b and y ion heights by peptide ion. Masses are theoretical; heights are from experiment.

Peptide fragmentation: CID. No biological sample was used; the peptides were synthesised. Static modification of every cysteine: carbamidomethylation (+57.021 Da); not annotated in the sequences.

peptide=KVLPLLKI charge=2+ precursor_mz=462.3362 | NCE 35
228.171;119 "b2",
260.197;238 "y2",
341.255;357 "b3",
348.755;404 "y6²⁺",
373.281;95 "y3",
396.789;143 "b7²⁺",
398.289;71 "y7²⁺",
438.307;48 "b4",
551.392;143 "b5",
583.418;785 "y5",
664.476;999 "b6",
696.502;809 "y6",
792.571;190 "b7",
795.570;642 "y7"

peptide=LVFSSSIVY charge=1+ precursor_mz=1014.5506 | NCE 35
447.260;30 "b4",
534.292;60 "b5",
568.298;20 "y5",
621.324;170 "b6",
655.330;30 "y6",
734.408;490 "b7",
802.398;60 "y7",
833.477;999 "b8"

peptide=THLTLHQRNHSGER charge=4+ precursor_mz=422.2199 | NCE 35
175.119;20 "y1",
224.611;20 "y4²⁺",
239.114;190 "b2",
304.162;10 "y2",
352.198;70 "b3",
361.183;60 "y3",
374.183;80 "y9³⁺",
411.878;40 "y10³⁺",
413.555;559 "b10³⁺",
428.213;20 "y7²⁺",
442.566;40 "b11³⁺",
445.561;120 "y11³⁺",
448.215;80 "y4",
483.255;999 "y12³⁺",
492.242;180 "y8²⁺",
504.587;30 "b13³⁺",
528.942;120 "y13³⁺",
551.299;30 "b9²⁺",
560.771;70 "y9²⁺",
566.330;20 "b5",
617.313;30 "y10²⁺",
619.829;20 "b10²⁺"

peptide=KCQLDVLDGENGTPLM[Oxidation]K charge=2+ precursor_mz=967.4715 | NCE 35
294.148;87 "y2",
417.191;43 "b3",
486.745;43 "b8²⁺",
504.285;521 "y4",
530.276;87 "b4",
595.790;43 "y11²⁺",
645.302;348 "b5",
662.354;130 "y6",
665.309;43 "b12²⁺",
715.833;87 "b13²⁺",
744.371;304 "b6",
759.379;87 "y14²⁺",
764.359;43 "b14²⁺",
776.397;261 "y7",
820.901;87 "b15²⁺",
857.455;391 "b7",
894.419;348 "b16²⁺",
903.424;999 "y16²⁺",
905.440;261 "y8",
972.482;261 "b8",
1029.503;217 "b9",
1077.488;391 "y10",
1158.546;348 "b10",
1190.572;478 "y11",
1272.589;174 "b11",
1289.641;434 "y12",
1329.610;130 "b12",
1404.667;217 "y13",
1430.658;825 "b13",
1517.752;87 "y14",
1640.795;130 "b15",
1645.810;43 "y15",
1787.830;43 "b16",
1805.841;43 "y16"

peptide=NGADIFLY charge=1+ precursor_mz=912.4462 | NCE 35
295.165;20 "y2",
358.136;39 "b4",
442.234;59 "y3",
471.220;39 "b5",
555.318;333 "y4",
618.288;627 "b6",
731.372;999 "b7"

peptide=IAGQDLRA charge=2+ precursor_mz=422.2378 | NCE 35
185.128;350 "b2",
242.150;50 "b3",
246.156;60 "y2",
301.666;20 "y5²⁺",
330.177;60 "y6²⁺",
359.240;190 "y3",
365.696;70 "y7²⁺",
370.208;70 "b4",
377.714;170 "b7²⁺",
474.267;180 "y4",
485.235;140 "b5",
598.320;30 "b6",
602.326;80 "y5",
659.347;999 "y6",
730.384;220 "y7"

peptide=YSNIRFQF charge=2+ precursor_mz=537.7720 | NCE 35
166.086;220 "y1",
251.103;260 "b2",
294.145;90 "y2",
365.146;110 "b3",
391.203;110 "b6²⁺",
412.724;90 "y6²⁺",
441.213;509 "y3",
455.233;999 "b7²⁺",
456.240;310 "y7²⁺",
478.230;180 "b4",
597.314;539 "y4",
634.331;410 "b5",
710.398;240 "y5",
781.399;210 "b6",
824.441;589 "y6",
909.458;539 "b7",
911.473;140 "y7"

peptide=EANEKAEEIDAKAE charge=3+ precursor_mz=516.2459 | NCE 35
201.087;20 "b2",
219.098;20 "y2",
267.132;40 "y5²⁺",
315.130;30 "b3",
323.674;270 "y6²⁺",
347.193;70 "y3",
386.677;40 "b7²⁺",
388.195;40 "y7²⁺",
418.230;240 "y4",
444.173;20 "b4",
451.199;50 "b8²⁺",
452.717;30 "y8²⁺",
488.235;50 "y9²⁺",
507.741;60 "b9²⁺",
533.257;999 "y5",
552.283;80 "y10²⁺",
565.254;50 "b10²⁺",
572.267;20 "b5",
600.773;10 "b11²⁺",
616.804;50 "y11²⁺",
643.305;10 "b6",
646.341;210 "y6",
664.820;10 "b12²⁺",
673.825;100 "y12²⁺",
700.339;110 "b13²⁺",
772.347;20 "b7",
775.383;70 "y7",
901.390;50 "b8"

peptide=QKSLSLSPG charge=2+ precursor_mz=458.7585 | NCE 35
173.092;959 "y2",
260.124;549 "y3",
372.716;20 "b7²⁺",
373.208;30 "y4",
394.729;10 "y8²⁺",
421.243;320 "b8²⁺",
544.309;20 "b5",
573.324;20 "y6",
657.393;210 "b6",
660.356;60 "y7",
744.425;999 "b7"

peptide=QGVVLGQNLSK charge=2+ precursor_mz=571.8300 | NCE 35
186.087;10 "b2",
234.145;50 "y2",
285.156;190 "b3",
347.229;20 "y3",
384.224;70 "b4",
429.756;60 "y8²⁺",
461.272;60 "y4",
479.290;40 "y9²⁺",
497.308;100 "b5",
554.330;140 "b6",
589.330;50 "y5",
646.352;999 "y6",
682.388;10 "b7",
759.436;509 "y7",
858.504;380 "y8",
909.515;40 "b9",
957.573;40 "y9",
996.547;20 "b10",
1014.594;10 "y10"

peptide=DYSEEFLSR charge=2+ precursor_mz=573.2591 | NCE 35
175.119;30 "y1",
262.151;300 "y2",
279.098;250 "b2",
366.130;90 "b3",
375.235;180 "y3",
434.214;60 "y7²⁺",
495.172;70 "b4",
515.746;30 "y8²⁺",
522.303;220 "y4",
624.215;140 "b5",
651.346;250 "y5",
771.283;120 "b6",
780.389;190 "y6",
867.421;999 "y7",
884.367;260 "b7",
971.399;70 "b8"